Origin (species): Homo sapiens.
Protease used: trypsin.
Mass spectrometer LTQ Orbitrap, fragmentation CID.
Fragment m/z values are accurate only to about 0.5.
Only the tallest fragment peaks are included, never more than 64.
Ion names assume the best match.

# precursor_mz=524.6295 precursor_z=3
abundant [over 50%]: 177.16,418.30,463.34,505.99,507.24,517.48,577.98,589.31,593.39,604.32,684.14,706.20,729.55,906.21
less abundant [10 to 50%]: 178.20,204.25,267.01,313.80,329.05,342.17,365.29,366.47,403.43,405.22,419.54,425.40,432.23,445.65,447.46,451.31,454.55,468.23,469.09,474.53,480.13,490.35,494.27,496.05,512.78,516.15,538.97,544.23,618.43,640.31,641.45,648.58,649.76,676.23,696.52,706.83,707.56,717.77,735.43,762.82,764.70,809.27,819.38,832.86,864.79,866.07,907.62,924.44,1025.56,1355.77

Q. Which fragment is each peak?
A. y3 = 418.30; y4 = 517.48; y5 = 648.58; y6 = 735.43; y8 2+ = 490.35; b5 = 480.13; b6 = 593.39; b9 = 924.44; b11 2+ = 577.98; y5 13C = 649.76

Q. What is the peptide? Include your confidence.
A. {"PAIVVLLMSMVNER": "99%"}

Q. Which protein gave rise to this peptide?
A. General vesicular transport factor p115 (USO1, O60763), residues 363 to 376.

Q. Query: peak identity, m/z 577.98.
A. The peak at m/z 577.98 comes from b11 2+, that is, the first 11 residues (PAIVVLLMSMV), charge 2+.

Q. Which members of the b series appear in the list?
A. b5, b6, b9 and b11.